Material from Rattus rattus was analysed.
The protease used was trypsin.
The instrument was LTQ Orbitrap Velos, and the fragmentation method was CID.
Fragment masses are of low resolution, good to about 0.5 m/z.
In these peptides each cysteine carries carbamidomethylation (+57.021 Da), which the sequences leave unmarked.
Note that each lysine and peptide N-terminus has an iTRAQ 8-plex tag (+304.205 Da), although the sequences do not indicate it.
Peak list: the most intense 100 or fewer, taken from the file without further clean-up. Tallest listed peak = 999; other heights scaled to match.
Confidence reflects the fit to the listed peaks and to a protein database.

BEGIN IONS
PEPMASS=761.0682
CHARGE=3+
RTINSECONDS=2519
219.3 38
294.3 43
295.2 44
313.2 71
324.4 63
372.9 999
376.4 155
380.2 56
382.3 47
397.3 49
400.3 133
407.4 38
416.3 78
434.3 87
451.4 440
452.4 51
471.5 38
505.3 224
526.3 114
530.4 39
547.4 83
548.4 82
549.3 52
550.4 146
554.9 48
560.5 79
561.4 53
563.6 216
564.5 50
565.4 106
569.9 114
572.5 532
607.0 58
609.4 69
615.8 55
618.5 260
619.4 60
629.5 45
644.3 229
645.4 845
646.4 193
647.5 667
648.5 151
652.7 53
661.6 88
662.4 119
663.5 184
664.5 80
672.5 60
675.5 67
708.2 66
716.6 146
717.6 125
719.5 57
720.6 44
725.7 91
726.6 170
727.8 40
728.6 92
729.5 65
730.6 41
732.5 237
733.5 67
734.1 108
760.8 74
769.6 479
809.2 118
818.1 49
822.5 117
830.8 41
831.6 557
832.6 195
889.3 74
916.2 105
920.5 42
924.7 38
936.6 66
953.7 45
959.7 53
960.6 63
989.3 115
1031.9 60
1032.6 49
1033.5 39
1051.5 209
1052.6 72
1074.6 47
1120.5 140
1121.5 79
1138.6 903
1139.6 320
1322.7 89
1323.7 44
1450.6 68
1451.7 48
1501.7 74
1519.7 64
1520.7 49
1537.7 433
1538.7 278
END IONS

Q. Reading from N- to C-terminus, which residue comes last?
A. Residue: lysine (K).

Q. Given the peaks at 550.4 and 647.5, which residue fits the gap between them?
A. A gap of 97.1 fits proline (P), residue mass 97.1.

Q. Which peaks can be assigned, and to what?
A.
* 451.4 = y1 +K
* 550.4 = y2 +V
* 647.5 = y3 +P
* 324.4 = y3++
* 372.9 = y4++ +P
* 831.6 = y5 +S
* 416.3 = y5++
* 959.7 = y6 +Q
* 572.5 = y8++ +PS
* 953.7 = y15++
* 376.4 = b1 +A
* 505.3 = b2 +E
* 618.5 = b3 +L
* 675.5 = b4 +G
* 822.5 = b5 +M[+15.9949]
* 936.6 = b6 +N
* 1051.5 = b7 +D
* 526.3 = b7++
* 1138.6 = b8 +S
* 569.9 = b8++
* 1322.7 = b10 +PS
* 1450.6 = b11 +Q
* 725.7 = b11++
* 1537.7 = b12 +S
* 769.6 = b12++
* 818.1 = b13++ +P
* 916.2 = b15++ +PV
* 434.3 = y1-NH3
* 629.5 = y3-H2O
* 563.6 = y8-H2O++
* 1120.5 = b8-H2O
* 609.4 = b9-H2O++
* 1519.7 = b12-H2O
* 809.2 = b13-H2O++
* 452.4 = y1 isotope
* 619.4 = b3 isotope
* 648.5 = y3 isotope
* 1052.6 = b7 isotope
* 1139.6 = b8 isotope
* 1323.7 = b10 isotope
* 1451.7 = b11 isotope
* 1538.7 = b12 isotope

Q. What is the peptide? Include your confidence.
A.
1. AELGM[+15.9949]NDSPSQSPPVK (99%)

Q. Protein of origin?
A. Propionate--CoA ligase (Acss2, A0A8I6GJ11, Rattus norvegicus), residues 270 to 285.

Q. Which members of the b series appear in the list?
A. b1, b2, b3, b4, b5, b6, b7, b8, b10, b11, b12, b13 and b15.

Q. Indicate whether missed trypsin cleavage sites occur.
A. It has none.

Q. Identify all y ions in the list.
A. y1, y2, y3, y4, y5, y6, y8 and y15.